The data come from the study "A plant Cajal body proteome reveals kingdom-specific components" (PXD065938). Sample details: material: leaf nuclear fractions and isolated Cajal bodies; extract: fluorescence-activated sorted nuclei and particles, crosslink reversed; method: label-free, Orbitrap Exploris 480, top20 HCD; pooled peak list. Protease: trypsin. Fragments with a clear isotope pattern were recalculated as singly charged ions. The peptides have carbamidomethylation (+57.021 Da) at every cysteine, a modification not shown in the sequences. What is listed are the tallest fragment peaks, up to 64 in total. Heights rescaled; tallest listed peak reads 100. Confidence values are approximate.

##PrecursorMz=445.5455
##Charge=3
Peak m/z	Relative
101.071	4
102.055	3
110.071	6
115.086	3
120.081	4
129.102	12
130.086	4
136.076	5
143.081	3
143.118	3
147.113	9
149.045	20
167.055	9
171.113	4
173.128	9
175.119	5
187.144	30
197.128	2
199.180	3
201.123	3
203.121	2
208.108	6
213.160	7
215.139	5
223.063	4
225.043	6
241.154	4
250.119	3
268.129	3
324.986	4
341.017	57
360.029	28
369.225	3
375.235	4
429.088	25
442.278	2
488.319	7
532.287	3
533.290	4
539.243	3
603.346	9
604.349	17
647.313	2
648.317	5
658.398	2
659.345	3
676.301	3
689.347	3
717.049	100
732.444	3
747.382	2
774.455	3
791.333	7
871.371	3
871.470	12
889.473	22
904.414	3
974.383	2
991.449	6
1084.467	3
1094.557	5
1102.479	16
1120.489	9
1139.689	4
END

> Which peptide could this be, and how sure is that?
TIESIDHGGYDK
Confidence in the match: very strong

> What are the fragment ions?
  102.055 immonium E
  110.071 immonium H
  129.102 y1-H2O
  130.086 y1-NH3
  136.076 immonium Y
  147.113 y1
  187.144 a2
  197.128 b2-H2O
  215.139 b2
  539.243 y5
  676.301 y6
  791.333 y7
  904.414 y8
  991.449 y9
  1102.479 y10-H2O
  1120.489 y10

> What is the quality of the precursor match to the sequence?
The m/z should be 445.5456 in theory, so the error is -0.3 ppm.